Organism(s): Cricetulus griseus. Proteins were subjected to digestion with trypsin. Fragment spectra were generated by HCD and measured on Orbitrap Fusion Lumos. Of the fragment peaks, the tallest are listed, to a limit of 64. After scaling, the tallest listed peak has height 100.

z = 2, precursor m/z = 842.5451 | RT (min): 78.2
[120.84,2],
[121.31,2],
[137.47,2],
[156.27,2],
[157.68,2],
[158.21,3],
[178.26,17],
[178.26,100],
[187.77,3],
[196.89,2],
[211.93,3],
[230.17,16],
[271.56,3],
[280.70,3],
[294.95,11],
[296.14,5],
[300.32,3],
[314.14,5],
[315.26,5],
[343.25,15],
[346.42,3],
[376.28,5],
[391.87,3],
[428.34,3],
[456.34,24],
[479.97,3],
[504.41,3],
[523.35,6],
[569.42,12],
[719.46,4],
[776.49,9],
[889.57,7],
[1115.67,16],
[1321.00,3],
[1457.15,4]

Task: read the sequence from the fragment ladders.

Taking the precursor at m/z 842.5451 with its charge of 2+, we get a neutral mass of 1683.076 Da.

y ions: C-terminus first, starting mass water plus a proton (19.018):
y1 376.28: +357.26 = K(+229.16)
y2 523.35: +147.07 = F
y4 719.46: +196.11 = a gap (could be P + V, in either order)
y5 776.49: +57.03 = G
y6 889.57: +113.08 = L/I
y8 1115.67: +226.10 = a gap (could be E + P, in either order)
Last y ion to MH+: 568.41 = unidentified residues

From the N-terminus, the b series, with one proton (1.007) as its origin:
b1 343.25: +342.24 = L/I with the terminal +229.16
b2 456.34: +113.09 = L/I
b3 569.42: +113.08 = L/I

Partial sequence: [TMT6plex]-LLL<gap 226.10>LG<gap 196.11>FK[TMT6plex]. I and L are not distinguished.

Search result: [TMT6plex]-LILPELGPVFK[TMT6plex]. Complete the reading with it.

PE accounts for the 226.10 gap (calc. 226.095).
PV accounts for the 196.11 gap (calc. 196.121).
Whole peptide: calculated 1683.074 Da, measured 1683.076.

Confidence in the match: firm
Fragment assignments: y_1 = 376.28; y_2 = 523.35; y_4 = 719.46; y_5 = 776.49; y_6 = 889.57; y_8 = 1115.67; b_1 = 343.25; b_2 = 456.34; b_3 = 569.42; a_1 = 315.26; a_2 = 428.34; cleaved tag = 230.17